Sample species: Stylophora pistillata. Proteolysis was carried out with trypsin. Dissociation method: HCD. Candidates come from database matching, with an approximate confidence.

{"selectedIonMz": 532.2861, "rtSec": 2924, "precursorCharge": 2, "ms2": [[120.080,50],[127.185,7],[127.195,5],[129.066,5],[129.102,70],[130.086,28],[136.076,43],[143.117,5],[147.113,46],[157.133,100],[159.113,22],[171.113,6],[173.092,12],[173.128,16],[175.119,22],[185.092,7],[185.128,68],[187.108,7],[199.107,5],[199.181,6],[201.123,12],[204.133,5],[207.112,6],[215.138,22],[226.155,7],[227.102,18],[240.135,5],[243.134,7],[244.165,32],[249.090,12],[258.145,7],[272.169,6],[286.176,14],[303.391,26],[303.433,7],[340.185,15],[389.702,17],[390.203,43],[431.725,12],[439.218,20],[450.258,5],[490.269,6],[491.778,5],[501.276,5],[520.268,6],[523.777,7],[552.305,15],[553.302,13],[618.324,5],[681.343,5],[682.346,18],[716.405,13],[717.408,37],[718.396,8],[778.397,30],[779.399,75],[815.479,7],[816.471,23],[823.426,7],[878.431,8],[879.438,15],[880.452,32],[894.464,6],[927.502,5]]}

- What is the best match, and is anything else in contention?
  ALTPEIYEK
P(correct): 99%

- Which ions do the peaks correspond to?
  y1-H2O 129.102
y1-NH3 130.086
imm(Y) 136.076
y1 147.113
a2 157.133
b2 185.128
y2-H2O 258.145
b3 286.176
int PEI 340.185
y6(2+) 389.702
y3 439.218
precursor-NH3(2+) 523.777
y4 552.305
y5 681.343
y6 778.397
y7 879.438

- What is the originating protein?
  creatine kinase (CKM, A0A2B4RSI9), residues 30 to 38.

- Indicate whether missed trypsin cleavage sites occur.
  Missed cleavages: none.